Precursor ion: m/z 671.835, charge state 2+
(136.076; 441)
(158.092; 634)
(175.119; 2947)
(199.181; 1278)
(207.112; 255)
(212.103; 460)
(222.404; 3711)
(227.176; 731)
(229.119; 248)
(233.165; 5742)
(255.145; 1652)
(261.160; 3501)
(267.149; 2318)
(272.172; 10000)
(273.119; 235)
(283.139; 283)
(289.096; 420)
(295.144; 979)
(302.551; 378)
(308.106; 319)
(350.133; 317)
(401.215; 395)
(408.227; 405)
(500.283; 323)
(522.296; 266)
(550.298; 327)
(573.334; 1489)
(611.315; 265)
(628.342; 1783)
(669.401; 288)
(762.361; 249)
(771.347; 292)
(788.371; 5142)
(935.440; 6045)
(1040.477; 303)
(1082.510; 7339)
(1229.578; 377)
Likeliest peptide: LFFFC[Carbamidomethyl]QVEPR (99%)
Modified residues: carbamidomethylation on C5; Calculated mass: 1341.6540 Da; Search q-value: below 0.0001; Observed mass: 1341.655 Da
Fragment assignments: y1-NH3 (158.092), y1 (175.119), int VE (229.119), a2 (233.165), y2-NH3 (255.145), b2 (261.160), int FF-CO (267.149), y2 (272.172), int C[Carbamidomethyl]Q (289.096), int FF (295.144), int FC[Carbamidomethyl] (308.106), y3 (401.215), b3 (408.227), y4 (500.283), y5-NH3 (611.315), y5 (628.342), y6-NH3 (771.347), y6 (788.371), y7 (935.440), y8 (1082.510), y9 (1229.578)

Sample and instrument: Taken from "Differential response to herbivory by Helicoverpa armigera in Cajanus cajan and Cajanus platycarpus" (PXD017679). organism=Cajanus cajan. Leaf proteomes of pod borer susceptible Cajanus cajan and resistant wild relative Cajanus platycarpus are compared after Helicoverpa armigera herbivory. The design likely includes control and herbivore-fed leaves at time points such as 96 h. Recorded for this sample: material: leaf. The digest was prepared with trypsin. These spectra were measured on Q Exactive HF.